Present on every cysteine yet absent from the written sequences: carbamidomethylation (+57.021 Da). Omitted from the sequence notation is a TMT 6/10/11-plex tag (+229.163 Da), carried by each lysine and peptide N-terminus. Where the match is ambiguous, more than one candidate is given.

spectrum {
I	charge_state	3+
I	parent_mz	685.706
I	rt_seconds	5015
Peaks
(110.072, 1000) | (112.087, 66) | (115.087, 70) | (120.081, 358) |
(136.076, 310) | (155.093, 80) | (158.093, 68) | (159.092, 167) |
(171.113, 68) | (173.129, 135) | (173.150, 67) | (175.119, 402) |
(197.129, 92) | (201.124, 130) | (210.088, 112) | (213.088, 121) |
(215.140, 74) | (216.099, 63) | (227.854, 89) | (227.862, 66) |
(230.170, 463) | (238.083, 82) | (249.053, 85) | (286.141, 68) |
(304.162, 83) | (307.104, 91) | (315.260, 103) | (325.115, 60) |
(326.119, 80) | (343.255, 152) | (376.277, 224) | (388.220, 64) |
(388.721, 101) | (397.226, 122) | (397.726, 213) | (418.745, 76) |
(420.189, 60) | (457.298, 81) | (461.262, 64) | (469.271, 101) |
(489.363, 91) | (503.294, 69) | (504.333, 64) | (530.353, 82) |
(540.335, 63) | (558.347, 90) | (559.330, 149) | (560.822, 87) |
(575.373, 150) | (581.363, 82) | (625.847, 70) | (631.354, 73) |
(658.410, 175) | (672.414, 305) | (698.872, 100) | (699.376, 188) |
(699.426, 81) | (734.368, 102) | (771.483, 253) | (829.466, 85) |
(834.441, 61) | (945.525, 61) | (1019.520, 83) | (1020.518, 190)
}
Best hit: ELSLVHQWVSLTEER
Posterior probability: 95%
Theoretical neutral mass: 2054.0999 Da; Share of listed intensity explained: 36%; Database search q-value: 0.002; Protein match: Kinesin heavy chain 73, isoform E (Khc-73, A0A0B4KFR5); Protein positions: 1102-1116; Taxon: Drosophila melanogaster; Precursor neutral mass: 2054.096 Da
Ion assignments: 110.072 [Imm-H], 112.087 [Imm-R-NH3], 158.093 [y(1)-NH3], 159.092 [Imm-W], 175.119 [y(1)], 230.170 [cleaved tag], 304.162 [y(2)], 559.330 [b(3)], 672.414 [b(4)], 734.368 [y(6)], 771.483 [b(5)], 1019.520 [y(8)]

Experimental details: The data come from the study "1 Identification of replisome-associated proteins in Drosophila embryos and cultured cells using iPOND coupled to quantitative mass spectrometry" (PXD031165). Taxon: Drosophila melanogaster. Conditions of this sample: extract: iPOND streptavidin pull-down of EdU-labelled nascent chromatin; multiplexed conditions: EdU pulse and thymidine chase replicates. The digest was prepared with trypsin. The fragmentation method was HCD.